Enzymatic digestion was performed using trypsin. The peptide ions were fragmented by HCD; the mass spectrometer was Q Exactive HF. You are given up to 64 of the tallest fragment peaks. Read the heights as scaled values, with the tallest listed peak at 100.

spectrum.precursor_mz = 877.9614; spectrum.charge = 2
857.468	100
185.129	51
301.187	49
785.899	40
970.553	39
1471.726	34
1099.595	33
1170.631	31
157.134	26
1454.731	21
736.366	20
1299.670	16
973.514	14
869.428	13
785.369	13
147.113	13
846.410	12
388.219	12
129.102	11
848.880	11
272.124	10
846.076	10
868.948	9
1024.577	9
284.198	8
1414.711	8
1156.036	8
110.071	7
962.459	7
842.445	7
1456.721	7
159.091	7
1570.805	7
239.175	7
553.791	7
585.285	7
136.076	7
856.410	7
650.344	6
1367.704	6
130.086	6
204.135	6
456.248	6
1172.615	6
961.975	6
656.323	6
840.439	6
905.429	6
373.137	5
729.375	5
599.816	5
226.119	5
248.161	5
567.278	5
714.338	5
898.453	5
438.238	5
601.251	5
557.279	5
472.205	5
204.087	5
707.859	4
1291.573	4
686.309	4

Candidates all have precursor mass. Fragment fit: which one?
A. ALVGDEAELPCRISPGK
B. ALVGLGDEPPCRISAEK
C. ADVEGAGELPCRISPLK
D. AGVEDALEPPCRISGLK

Choice A, ALVGDEAELPCRISPGK. The b and y ion matches total 26 for A, 10 for B, 4 for C and 7 for D.

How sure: 0.99
Fragment assignments:
  129.102 y1-H2O
  130.086 y1-NH3
  147.113 y1
  157.134 a2
  185.129 b2
  204.135 y2
  272.124 VGD internal
  284.198 b3
  301.187 y3
  373.137 GDEA internal
  388.219 y4
  438.238 b5-H2O
  456.248 b5
  567.278 b6-H2O
  585.285 b6
  650.344 y12^2
  656.323 b7
  707.859 y13^2
  736.366 y14^2
  785.369 b8
  785.899 y15^2
  840.439 y8-NH3
  842.445 y16^2
  857.468 y8
  868.948 parent-H2O^2
  898.453 b9
  970.553 y9
  1099.595 y10
  1170.631 y11
  1299.670 y12
  1367.704 b13
  1414.711 y13
  1454.731 b14
  1471.726 y14
  1570.805 y15